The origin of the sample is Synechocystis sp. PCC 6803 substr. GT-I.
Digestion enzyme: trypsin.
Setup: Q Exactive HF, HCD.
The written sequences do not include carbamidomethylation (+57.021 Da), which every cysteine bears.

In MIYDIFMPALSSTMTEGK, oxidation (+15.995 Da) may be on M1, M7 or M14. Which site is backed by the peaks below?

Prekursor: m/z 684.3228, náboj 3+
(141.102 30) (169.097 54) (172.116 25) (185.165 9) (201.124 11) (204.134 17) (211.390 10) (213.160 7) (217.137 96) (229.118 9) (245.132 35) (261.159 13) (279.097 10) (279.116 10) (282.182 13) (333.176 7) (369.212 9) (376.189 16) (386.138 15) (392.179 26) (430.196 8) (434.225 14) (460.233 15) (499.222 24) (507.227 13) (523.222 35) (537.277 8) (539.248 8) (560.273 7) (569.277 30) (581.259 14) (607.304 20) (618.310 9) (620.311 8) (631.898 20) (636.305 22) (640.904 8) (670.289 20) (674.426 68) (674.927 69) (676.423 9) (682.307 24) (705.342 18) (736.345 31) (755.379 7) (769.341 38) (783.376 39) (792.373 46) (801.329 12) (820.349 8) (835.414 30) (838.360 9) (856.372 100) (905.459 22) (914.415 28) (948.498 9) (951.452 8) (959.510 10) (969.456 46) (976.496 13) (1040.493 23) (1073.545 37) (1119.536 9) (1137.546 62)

The fragment evidence, y8 at 856.372, y9 at 969.456 and y11 at 1137.546, agrees with M14 but not with M7. Evidence: y8 at 856.372, y9 at 969.456 and y11 at 1137.546. Fits M14. Does not fit M1. M14 is the modified position, so the peptide reads MIYDIFMPALSSTM[Oxidation]TEGK.

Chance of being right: 0.99
Peaks accounted for:
141.10: int PA-CO
169.10: int PA
201.12: int LS
204.13: y2
217.14: a2
229.12: int DI
245.13: b2
261.16: int IF
279.10: int YD
279.12: int FM
282.18: int PAL
333.18: y3
369.21: int PALS
376.19: int DIF
392.18: int IYD
434.23: y4
507.23: int DIFM
523.22: b4
537.28: y11-CH4SO^2+
539.25: int YDIF
560.27: y11-H2O^2+
569.28: y11^2+
581.26: y5
618.31: y6-CH4SO
636.31: b5
682.31: y6
705.34: y7-CH4SO
755.38: a6
769.34: y7
783.38: b6
792.37: y8-CH4SO
838.36: y8-H2O
856.37: y8
905.46: y9-CH4SO
914.42: b7
951.45: y9-H2O
969.46: y9
976.50: y10-CH4SO
1040.49: y10
1073.55: y11-CH4SO
1119.54: y11-H2O
1137.55: y11